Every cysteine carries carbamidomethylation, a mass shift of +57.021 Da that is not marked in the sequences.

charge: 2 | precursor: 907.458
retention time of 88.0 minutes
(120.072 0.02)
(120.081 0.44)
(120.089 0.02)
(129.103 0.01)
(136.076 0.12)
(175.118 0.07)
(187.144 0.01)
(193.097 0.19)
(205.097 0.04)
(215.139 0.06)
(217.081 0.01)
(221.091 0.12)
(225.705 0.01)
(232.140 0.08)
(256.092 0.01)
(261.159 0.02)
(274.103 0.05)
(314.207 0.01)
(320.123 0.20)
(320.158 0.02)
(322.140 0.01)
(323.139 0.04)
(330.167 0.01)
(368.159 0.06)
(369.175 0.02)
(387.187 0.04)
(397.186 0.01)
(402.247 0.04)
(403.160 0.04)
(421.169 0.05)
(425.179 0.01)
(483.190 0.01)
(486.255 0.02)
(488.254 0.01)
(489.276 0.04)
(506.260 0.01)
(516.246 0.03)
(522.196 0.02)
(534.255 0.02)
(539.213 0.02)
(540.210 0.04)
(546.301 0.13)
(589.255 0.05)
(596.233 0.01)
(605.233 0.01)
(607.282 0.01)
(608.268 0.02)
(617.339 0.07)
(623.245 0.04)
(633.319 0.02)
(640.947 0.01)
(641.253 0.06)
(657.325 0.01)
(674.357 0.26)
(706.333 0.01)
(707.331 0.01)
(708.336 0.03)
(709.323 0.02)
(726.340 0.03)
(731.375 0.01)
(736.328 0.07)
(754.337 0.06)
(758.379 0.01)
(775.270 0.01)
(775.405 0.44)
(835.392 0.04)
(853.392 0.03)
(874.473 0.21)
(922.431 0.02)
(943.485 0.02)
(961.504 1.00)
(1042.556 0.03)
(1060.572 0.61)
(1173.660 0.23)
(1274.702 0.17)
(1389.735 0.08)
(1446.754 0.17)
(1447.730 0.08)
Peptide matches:
#1 GYFGDTLVSVTGAGSGIGR (almost certain)
Mods: none
Chemical formula: C79H124N22O27
Calculated mass: 1812.9006 Da
Share of listed intensity explained: 89%
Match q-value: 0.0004
Neutral mass: 1812.901 Da
Peak labels: imm(F) = 120.081; imm(Y) = 136.076; y1 = 175.118; internal-TL-28 = 187.144; a2 = 193.097; internal-FG = 205.097; internal-TL = 215.139; internal-DT = 217.081; b2 = 221.091; y2 = 232.140; internal-GDT-18 = 256.092; internal-GDT = 274.103; internal-TLV = 314.207; internal-FGD = 320.123; internal-DTL = 330.167; b3 = 368.159; internal-GDTL = 387.187; a4 = 397.186; y4 = 402.247; internal-FGDT = 421.169; b4 = 425.179; internal-YFGD = 483.190; y5 = 489.276; b5-18 = 522.196; b5 = 540.210; y6 = 546.301; y7 = 617.339; b6-18 = 623.245; b6 = 641.253; y8-17 = 657.325; y8 = 674.357; a7 = 726.340; b7-18 = 736.328; b7 = 754.337; y9-17 = 758.379; y9 = 775.405; b8-18 = 835.392; y10 = 874.473; b9-18 = 922.431; y11-18 = 943.485; y11 = 961.504; y12-18 = 1042.556; y12 = 1060.572; y13 = 1173.660; y14 = 1274.702; y15 = 1389.735; y16 = 1446.754

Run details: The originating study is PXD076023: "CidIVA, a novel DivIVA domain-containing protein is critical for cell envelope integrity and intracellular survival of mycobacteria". Conditions of this sample: organism: Mycobacterium smegmatis; material: cell lysate immunoprecipitate; treatment: anti-FLAG pull-down; time: 12 h growth. enzyme=trypsin. MS/MS on orbitrap, fragmentation by HCD.